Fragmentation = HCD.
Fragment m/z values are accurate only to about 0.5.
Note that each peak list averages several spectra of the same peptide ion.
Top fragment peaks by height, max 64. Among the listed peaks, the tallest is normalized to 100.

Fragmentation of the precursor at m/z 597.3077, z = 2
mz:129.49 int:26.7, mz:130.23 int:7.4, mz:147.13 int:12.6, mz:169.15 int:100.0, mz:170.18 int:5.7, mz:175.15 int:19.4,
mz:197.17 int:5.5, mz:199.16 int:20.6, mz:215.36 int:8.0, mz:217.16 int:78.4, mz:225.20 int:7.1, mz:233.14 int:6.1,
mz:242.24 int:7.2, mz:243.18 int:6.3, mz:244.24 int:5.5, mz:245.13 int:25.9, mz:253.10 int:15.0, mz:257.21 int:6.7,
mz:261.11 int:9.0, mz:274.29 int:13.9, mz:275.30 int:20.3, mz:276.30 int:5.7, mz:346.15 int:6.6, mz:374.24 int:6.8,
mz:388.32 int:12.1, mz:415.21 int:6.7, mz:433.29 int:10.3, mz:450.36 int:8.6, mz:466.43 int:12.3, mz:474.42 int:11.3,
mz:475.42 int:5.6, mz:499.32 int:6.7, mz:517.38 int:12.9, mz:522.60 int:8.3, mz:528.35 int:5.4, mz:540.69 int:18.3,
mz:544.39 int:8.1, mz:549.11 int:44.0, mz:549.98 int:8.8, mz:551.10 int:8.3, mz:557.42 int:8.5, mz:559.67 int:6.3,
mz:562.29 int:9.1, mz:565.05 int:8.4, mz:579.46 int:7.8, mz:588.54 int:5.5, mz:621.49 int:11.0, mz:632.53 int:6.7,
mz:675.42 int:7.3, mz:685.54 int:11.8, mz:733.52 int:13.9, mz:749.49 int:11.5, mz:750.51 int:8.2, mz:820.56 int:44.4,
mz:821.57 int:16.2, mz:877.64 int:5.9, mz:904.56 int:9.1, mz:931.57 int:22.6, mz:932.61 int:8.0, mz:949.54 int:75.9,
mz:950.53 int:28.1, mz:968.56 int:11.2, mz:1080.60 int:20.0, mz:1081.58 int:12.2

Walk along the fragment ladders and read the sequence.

Precursor m/z = 597.3077, charge = 2+, neutral mass = 1192.601 Da.

For the y series, read from the C-terminus and start from water plus a proton (19.018):
y1 147.13: +128.11 = K/Q
y2 275.30: +128.17 = K/Q
y3 388.32: +113.02 = L/I
y4 517.38: +129.06 = E
y5 632.53: +115.15 = D
y6 733.52: +100.99 = T
y7 820.56: +87.04 = S
y8 949.54: +128.98 = E
y9 1080.60: +131.06 = M
The last y ion falls 113.01 short of MH+, which corresponds to L/I

b series read N-terminus first; origin at a proton (1.007):
b2 245.13: +244.12 = a gap, perhaps D + E, or F + P, or L/I + M, or M(+15.99) + P
b3 374.24: +129.11 = E
b5 562.29: +188.05 = a gap, perhaps G + M, or S + T

LMESTDEIKK matches; calculated mass 1192.601 Da. The masses do not tell L from I or K from Q, so that choice is not read from the ladders.

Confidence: very high
Ions assigned:
m/z 130.23: y1-NH3
m/z 147.13: y1
m/z 217.16: a2
m/z 245.13: b2
m/z 257.21: y2-H2O
m/z 275.30: y2
m/z 346.15: a3
m/z 374.24: b3
m/z 388.32: y3
m/z 433.29: a4
m/z 499.32: y4-H2O
m/z 517.38: y4
m/z 544.39: b5-H2O
m/z 562.29: b5
m/z 588.54: parent-H2O²⁺
m/z 632.53: y5
m/z 733.52: y6
m/z 820.56: y7
m/z 821.57: y7 13C
m/z 931.57: y8-H2O
m/z 932.61: y8-H2O 13C
m/z 949.54: y8
m/z 950.53: y8 13C
m/z 1080.60: y9
m/z 1081.58: y9 13C